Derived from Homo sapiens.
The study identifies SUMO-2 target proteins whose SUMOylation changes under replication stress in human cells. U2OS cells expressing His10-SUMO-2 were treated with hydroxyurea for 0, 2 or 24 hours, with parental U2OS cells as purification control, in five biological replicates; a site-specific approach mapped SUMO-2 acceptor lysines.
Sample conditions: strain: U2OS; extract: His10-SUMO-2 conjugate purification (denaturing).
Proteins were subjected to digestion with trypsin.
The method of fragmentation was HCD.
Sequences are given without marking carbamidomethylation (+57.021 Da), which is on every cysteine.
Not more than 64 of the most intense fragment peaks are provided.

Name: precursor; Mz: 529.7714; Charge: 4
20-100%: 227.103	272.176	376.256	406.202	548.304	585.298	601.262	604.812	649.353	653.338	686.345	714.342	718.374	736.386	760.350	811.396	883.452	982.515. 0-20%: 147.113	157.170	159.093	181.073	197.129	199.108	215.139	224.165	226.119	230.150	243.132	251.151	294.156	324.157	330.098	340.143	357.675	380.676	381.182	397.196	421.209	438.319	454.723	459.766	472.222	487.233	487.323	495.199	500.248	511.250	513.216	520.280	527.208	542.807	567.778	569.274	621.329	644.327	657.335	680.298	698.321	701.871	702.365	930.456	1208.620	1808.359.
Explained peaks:
y1+ +K: 147.113
y3+ +TK: 376.256
y5+ +GD: 548.304
y6+ +T: 649.353
y7+ +S: 736.386
y8+ +F: 883.452
y9+ +V: 982.515
y11+ +PE: 1208.620
y11++: 604.812
y12++ +P: 653.338
y13++ +P: 701.871
b2+ +IE: 243.132
b5+ +RGE: 585.298
b6+ +E: 714.342
b6++: 357.675
b7+ +P: 811.396
b7++: 406.202
b8++ +P: 454.723
b10++ +PE: 567.778
y7-H2O+: 718.374
y12-H2O++: 644.327
b7-H2O++: 397.196
a2+: 215.139
a6+: 686.345
internal EP-CO: 199.108
internal EP: 227.103
internal TK: 230.150
internal EPP: 324.157
internal EPPP: 421.209
internal PPPEV: 520.280
Assignment: IERGEEPPPEVFSTGDTKK
Chance of being right: 0.99
Other candidates: -
Mods: none; Chemical formula: C92H146N24O33; Theoretical neutral mass: 2115.0484 Da; Matched intensity: 68%; Bonds covered: 12 of 18; Protein's organism: Homo sapiens